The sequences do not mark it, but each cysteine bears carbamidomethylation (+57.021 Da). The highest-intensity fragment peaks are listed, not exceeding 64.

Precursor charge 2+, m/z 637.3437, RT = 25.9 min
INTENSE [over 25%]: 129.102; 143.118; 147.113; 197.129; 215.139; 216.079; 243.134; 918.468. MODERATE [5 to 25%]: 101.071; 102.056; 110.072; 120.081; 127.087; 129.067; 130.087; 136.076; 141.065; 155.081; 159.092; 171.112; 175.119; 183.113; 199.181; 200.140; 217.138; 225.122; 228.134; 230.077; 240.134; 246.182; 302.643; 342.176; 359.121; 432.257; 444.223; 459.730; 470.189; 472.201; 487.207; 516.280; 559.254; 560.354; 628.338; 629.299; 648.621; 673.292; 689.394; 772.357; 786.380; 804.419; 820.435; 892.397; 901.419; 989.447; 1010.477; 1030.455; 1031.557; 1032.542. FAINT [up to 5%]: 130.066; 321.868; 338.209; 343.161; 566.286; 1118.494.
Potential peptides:
1) ELINDEKWVK 0.99
Modified residues: none
Elemental formula: C58H92N14O18
Error: +1.1 ppm
Bonds covered: 8 of 9
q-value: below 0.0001
Observed mass: 1272.673 Da
Peak identities:
147.11: y1
246.18: y2
432.26: y3
560.35: y4
689.39: y5
804.42: y6
918.47: y7
1031.56: y8
516.28: y8^2+
243.13: b2
129.10: y1-18
130.09: y1-17
225.12: b2-18
338.21: b3-18
102.06: a1
215.14: a2
628.34: precursor-18^2+
200.14: internal IN-28
228.13: internal IN
230.08: internal ND
343.16: internal IND
359.12: internal NDE
444.22: internal EKW
472.20: internal INDE
559.25: internal DEKW
159.09: immonium W

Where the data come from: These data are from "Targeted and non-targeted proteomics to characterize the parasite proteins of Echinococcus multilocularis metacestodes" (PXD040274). The sample derives from Echinococcus multilocularis. The study characterises the proteome of in vitro grown Echinococcus multilocularis metacestodes, comparing vesicle tissue, vesicle fluid and conditioned culture medium, plus vesicle fluid from infected mice, and uses targeted proteomics to follow uptake of HA-tagged antigen B subunits. Experimental condition: material: metacestode vesicle tissue; method: nanoLC C18, Q Exactive, data-dependent label-free. The sample was digested using trypsin. Ions fragmented via HCD.